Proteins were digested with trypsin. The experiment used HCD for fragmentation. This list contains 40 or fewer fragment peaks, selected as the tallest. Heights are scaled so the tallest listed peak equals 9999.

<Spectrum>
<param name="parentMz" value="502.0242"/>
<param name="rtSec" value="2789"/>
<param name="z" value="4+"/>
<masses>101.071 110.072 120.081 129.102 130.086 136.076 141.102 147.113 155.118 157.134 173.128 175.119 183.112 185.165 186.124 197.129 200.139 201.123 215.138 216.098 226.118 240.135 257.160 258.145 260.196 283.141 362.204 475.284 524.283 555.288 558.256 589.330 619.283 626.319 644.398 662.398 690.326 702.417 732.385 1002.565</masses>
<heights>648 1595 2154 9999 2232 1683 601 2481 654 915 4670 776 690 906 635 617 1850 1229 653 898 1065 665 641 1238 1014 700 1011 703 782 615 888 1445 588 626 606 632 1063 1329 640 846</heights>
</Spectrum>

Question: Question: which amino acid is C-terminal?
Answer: That is lysine (K).

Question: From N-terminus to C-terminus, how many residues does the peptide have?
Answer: Number of residues: 19.

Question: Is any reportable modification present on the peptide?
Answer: Yes (oxidation on M6).

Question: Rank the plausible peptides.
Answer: AKSQGM[Oxidation]ALSLGDKINLSQK
Est. probability: 99%
Other candidates: none

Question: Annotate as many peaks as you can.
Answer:
m/z 101.071: imm. Q
m/z 129.102: y1-H2O+
m/z 130.086: y1-NH3+
m/z 147.113: y1+
m/z 183.112: b2-NH3+
m/z 200.139: b2+
m/z 257.160: y2-H2O+
m/z 258.145: y2-NH3+
m/z 362.204: y3+
m/z 475.284: y4+
m/z 555.288: b6-CH4SO+
m/z 589.330: y5+
m/z 619.283: b6+
m/z 690.326: b7+
m/z 702.417: y6+
m/z 1002.565: y9+